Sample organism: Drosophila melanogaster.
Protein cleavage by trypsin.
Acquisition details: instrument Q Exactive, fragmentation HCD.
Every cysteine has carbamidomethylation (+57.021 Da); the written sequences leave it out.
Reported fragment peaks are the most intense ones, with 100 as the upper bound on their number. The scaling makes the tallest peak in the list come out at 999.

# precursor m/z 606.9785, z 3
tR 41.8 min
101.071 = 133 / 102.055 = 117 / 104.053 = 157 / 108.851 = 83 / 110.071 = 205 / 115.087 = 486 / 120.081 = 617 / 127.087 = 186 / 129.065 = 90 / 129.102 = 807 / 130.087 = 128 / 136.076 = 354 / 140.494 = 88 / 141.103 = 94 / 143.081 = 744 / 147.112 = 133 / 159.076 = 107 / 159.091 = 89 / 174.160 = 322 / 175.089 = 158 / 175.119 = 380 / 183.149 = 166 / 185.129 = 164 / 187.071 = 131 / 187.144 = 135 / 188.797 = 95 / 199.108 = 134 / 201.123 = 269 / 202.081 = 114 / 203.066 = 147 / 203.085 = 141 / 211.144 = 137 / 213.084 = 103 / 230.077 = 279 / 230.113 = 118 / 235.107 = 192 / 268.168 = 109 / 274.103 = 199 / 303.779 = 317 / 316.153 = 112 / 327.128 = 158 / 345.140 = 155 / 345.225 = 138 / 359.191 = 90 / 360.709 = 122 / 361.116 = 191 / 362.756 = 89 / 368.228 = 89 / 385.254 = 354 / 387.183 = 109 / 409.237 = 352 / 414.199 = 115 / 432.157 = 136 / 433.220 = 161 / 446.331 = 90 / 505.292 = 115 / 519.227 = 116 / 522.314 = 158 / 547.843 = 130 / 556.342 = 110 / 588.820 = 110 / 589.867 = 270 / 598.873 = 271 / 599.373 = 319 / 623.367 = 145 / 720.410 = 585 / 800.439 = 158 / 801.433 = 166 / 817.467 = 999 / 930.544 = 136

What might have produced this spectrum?
AASDIAMNDLPPTHPIR
ID confidence: almost certain, 99%

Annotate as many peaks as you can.
175.119 y1, 385.254 y3, 522.314 y4, 623.367 y5, 720.410 y6, 360.709 y6^2+, 817.467 y7, 409.237 y7^2+, 930.544 y8, 143.081 b2, 230.113 b3, 345.140 b4, 368.228 y3-17, 505.292 y4-17, 800.439 y7-17, 327.128 b4-18, 115.087 a2, 274.103 int ASD, 361.116 int MND, 432.157 int AMND, 433.220 int PPTH, 104.053 M immonium, 110.071 H immonium